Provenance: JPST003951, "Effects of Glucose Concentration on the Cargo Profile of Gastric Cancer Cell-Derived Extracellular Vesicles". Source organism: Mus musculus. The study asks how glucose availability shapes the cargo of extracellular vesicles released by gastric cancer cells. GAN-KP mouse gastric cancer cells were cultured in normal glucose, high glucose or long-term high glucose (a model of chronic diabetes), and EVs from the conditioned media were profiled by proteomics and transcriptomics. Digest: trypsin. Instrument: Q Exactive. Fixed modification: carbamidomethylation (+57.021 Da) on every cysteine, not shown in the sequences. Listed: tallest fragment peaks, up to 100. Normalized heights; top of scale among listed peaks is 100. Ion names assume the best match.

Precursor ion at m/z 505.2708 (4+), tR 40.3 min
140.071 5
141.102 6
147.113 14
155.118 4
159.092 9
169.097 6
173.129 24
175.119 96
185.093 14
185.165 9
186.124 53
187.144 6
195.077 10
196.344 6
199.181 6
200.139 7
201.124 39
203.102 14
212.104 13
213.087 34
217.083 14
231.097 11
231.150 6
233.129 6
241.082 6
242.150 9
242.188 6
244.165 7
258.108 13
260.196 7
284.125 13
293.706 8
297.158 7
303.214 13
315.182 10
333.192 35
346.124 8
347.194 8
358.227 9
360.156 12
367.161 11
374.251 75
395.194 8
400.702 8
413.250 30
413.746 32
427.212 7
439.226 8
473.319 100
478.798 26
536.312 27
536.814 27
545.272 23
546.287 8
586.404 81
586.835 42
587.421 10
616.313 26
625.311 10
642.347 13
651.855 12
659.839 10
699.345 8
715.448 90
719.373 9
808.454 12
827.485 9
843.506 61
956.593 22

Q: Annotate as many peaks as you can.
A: 169.097 [b2-NH3], 175.119 [y1], 185.093 [int(PD-CO)], 186.124 [b2], 200.139 [int(AK)], 203.102 [int(TE-CO)], 213.087 [int(PD)], 217.083 [int(TD)], 231.097 [int(TE)], 242.150 [int(LQ)], 258.108 [int(QE)], 284.125 [int(PDA)], 293.706 [y5 2+], 303.214 [y2], 315.182 [b3-H2O], 333.192 [b3], 346.124 [int(ETD)], 358.227 [y6 2+], 360.156 [int(FPD)], 374.251 [y3], 413.250 [y7-H2O 2+], 413.746 [y7-NH3 2+], 473.319 [y4], 478.798 [y8 2+], 536.312 [y9 2+], 536.814 [y9 2+ M+1], 545.272 [b5], 586.404 [y5], 586.835 [y10 2+], 616.313 [b6], 642.347 [y11-H2O 2+], 699.345 [b7-H2O], 715.448 [y6], 843.506 [y7], 956.593 [y8]

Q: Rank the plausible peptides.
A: GKFPDATETDLQELVAKR (99%)

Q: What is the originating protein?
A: Vitamin D-binding protein (GC, Q3MHN5, Bos taurus), residues 427 to 444.